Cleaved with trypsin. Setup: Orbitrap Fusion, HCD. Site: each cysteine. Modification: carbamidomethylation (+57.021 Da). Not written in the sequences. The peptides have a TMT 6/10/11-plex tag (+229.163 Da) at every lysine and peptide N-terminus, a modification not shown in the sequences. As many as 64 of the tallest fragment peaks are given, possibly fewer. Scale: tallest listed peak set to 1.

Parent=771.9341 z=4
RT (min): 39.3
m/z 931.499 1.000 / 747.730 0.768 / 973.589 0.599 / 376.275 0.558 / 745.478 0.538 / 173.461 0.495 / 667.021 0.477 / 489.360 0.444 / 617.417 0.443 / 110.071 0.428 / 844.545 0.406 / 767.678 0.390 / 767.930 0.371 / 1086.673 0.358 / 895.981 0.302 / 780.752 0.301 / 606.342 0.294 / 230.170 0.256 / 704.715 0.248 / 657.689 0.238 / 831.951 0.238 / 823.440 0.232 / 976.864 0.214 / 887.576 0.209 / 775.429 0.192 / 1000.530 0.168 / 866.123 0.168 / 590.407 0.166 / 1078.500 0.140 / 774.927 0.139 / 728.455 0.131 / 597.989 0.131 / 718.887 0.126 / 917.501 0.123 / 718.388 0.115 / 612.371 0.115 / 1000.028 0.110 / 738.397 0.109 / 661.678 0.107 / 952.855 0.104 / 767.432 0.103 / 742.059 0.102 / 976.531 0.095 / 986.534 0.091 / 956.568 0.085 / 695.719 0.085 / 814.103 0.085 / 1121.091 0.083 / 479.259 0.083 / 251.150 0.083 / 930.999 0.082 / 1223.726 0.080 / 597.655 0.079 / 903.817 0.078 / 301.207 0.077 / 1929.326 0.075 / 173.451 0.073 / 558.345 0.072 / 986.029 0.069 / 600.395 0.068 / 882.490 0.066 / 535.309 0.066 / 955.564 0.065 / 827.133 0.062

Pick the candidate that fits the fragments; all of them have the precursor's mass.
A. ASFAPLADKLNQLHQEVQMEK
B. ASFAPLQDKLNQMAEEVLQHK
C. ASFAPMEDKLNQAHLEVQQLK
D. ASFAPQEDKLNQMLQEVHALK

Answer: C
Matches among the b and y ions: 6 for A, 6 for B, 28 for C and 8 for D.

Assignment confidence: 0.99
Peak labels: imm(H) (110.071), whole tag (230.170), internal HL (251.150), b1 (301.207), y1 (376.275), internal HLEV (479.259), y2 (489.360), b3 (535.309), y3-NH3 (600.395), b4 (606.342), y8++ (612.371), y3 (617.417), b14+++ (667.021), b15+++ (704.715), b9++ (718.388), b9++ isotope (718.887), y4-NH3 (728.455), y4 (745.478), b16+++ (747.730), parent-H2O++++ (767.432), parent-NH3++++ (767.678), parent-NH3++++ isotope (767.930), b10++ (774.927), b10++ isotope (775.429), b17+++ (780.752), b18+++ (823.440), y17+++ (827.133), b11++ (831.951), y5 (844.545), b19+++ (866.123), b12++ (895.981), b20+++ (903.817), b13++ (931.499), y6-NH3 (956.568), y6 (973.589), b14++ (1000.028), b14++ isotope (1000.530), b8 (1078.500), y7 (1086.673), b16++ (1121.091), y8 (1223.726)